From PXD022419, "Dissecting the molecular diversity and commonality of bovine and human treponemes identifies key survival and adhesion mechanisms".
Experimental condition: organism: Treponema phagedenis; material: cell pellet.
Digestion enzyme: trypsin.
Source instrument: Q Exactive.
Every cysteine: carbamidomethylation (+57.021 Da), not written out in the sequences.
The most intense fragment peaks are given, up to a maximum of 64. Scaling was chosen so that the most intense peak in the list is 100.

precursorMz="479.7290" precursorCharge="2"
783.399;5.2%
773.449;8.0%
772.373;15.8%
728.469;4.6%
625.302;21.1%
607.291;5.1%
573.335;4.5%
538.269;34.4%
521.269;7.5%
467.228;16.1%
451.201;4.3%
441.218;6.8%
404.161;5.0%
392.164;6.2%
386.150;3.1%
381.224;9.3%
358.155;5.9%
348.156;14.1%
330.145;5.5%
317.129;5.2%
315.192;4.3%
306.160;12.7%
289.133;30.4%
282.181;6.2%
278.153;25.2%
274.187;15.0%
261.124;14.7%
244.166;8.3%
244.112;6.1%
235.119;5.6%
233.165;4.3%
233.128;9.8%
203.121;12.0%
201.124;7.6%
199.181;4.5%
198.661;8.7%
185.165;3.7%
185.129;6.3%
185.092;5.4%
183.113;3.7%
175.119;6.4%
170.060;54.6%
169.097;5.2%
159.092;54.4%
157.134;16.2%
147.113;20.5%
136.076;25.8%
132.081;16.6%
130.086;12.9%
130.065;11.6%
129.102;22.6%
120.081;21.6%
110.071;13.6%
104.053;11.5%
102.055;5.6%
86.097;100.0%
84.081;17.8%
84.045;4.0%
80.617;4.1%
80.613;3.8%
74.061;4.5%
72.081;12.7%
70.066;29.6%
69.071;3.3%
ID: WFSPYMK 99%
Molecular formula: C48H63N9O10S
Error: +1.7 ppm
Matched intensity: 44%
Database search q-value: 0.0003
Observed mass: 957.443 Da
Order taken from the database: none
Ions assigned:
y1 +K: 147.11
y2 +M: 278.15
y3 +Y: 441.22
y4 +P: 538.27
y5 +S: 625.30
y6 +F: 772.37
y1-H2O: 129.10
y1-NH3: 130.09
y2-NH3: 261.12
y5-H2O: 607.29
a2: 306.16
int(SPY-H2O): 330.15
int(SPY): 348.16
int(PYM): 392.16
immonium P: 70.07
immonium K-NH3: 84.08
immonium M: 104.05
immonium F: 120.08
immonium Y: 136.08
immonium W: 159.09